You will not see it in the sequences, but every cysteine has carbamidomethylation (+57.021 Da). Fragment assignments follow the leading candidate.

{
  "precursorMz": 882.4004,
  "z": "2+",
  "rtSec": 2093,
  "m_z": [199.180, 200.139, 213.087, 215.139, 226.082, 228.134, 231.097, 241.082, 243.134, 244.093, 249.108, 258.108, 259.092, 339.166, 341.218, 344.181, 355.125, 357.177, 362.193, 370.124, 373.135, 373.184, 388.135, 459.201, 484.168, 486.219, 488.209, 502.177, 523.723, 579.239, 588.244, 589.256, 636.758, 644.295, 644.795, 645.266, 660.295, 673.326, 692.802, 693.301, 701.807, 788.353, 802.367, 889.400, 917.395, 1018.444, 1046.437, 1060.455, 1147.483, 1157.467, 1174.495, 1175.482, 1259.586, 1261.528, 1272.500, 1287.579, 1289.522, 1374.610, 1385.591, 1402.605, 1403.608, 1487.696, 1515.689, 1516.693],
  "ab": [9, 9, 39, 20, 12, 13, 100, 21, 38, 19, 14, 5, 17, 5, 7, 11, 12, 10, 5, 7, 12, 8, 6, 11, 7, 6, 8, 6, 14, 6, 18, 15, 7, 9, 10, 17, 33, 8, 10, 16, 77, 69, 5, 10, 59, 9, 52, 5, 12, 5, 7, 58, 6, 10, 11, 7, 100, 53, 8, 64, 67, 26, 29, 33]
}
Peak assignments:
249.108 y2
362.193 y3
373.184 b3
488.209 b4
589.256 b5
660.295 b6
788.353 b7
917.395 b8
459.201 b8++
1046.437 b9
523.723 b9++
1175.482 b10
588.244 b10++
1289.522 b11
645.266 b11++
1402.605 b12
701.807 b12++
1515.689 b13
231.097 y2-H2O
344.181 y3-H2O
1157.467 b10-H2O
579.239 b10-H2O++
1272.500 b11-NH3
636.758 b11-NH3++
1385.591 b12-NH3
692.802 b12-H2O++
693.301 b12-NH3++
889.400 a8
1018.444 a9
1147.483 a10
1261.528 a11
1374.610 a12
1487.696 a13
200.139 int(NL-CO)
215.139 int(IE-CO)
226.082 int(EN-H2O)
228.134 int(NL)
241.082 int(EE-H2O)
243.134 int(IE)
244.093 int(EN)
258.108 int(QE)
259.092 int(EE)
339.166 int(ENL-H2O)
341.218 int(NLI)
355.125 int(EEN-H2O)
357.177 int(ENL)
370.124 int(EEE-H2O)
373.135 int(EEN)
388.135 int(EEE)
486.219 int(EENL)
502.177 int(EEEN)
1403.608 b12 13C
1516.693 b13 13C
Top hit: DTRDTAQEEENLIET
Probability: 99%
Molecular formula: C70H114N20O33 | Calculated mass: 1762.7857 Da | Share of listed intensity explained: 92% | Bonds covered: 11 of 14 | Order not shown by the fragments: D1-R3, E14-T15

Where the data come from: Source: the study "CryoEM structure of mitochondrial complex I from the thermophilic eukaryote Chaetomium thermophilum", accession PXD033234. The sample originates from Thermochaetoides thermophila. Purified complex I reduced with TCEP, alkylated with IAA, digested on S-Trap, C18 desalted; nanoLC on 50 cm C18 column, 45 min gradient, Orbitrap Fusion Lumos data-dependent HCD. The sample: material: purified mitochondrial complex I. The enzyme used for digestion was trypsin. Which instrument and fragmentation? Orbitrap Fusion Lumos and HCD.